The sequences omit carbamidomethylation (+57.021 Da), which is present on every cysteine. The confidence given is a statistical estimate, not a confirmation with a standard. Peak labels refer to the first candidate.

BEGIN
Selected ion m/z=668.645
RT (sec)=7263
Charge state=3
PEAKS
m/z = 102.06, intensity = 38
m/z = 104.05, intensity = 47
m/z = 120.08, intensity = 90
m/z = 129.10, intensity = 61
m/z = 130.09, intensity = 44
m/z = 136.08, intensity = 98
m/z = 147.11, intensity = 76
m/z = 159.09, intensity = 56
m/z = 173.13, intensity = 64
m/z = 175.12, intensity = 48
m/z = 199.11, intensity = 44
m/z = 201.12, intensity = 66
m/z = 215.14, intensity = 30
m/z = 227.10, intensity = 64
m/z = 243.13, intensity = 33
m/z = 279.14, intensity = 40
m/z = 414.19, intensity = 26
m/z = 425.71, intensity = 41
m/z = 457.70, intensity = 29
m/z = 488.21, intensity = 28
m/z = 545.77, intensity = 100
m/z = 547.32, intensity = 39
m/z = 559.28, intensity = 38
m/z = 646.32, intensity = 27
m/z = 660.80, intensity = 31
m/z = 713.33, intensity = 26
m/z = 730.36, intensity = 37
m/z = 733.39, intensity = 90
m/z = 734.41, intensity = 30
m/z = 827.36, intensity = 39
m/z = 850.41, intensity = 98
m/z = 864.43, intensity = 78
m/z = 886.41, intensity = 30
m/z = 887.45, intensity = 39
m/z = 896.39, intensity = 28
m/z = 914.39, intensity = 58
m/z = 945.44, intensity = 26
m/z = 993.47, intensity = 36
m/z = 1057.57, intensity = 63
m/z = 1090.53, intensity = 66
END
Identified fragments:
- 545.77: y9++
- 733.39: y6
- 864.43: y7
- 147.11: y1
- 1090.53: y9
- 227.10: internal PE
- 129.10: y1-H2O
- 914.39: b9
- 159.09: imm. W
- 104.05: imm. M
- 130.09: y1-NH3
- 199.11: internal PE-CO
- 827.36: b8
- 102.06: imm. E
- 993.47: y8
- 886.41: a9
- 457.70: b9++
- 488.21: b4
- 896.39: b9-H2O
- 713.33: b7
- 414.19: b8++
Candidate peptides:
* DN(+0.98)TRPGANSPEMWSEAIK | probable
Modifications: deamidation on N2
Elemental formula: C84H130N24O31S
Explained intensity: 53%
Cleavages seen: 8 of 17
Source protein: ATP-dependent RNA helicase DDX1 (DDX1, Q92499)
Residues: 473-490
Taxon: Homo sapiens
Measured neutral mass: 2002.913 Da
Stretches of unproven order: D1-R4, P5-A7, W13-I17

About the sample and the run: Sample origin: Homo sapiens. Recorded for this sample: material: colorectal tissue, microdissected cells (FFPE); clinical group: adenoma. Peptides were generated by digestion with trypsin. Fragmentation = HCD.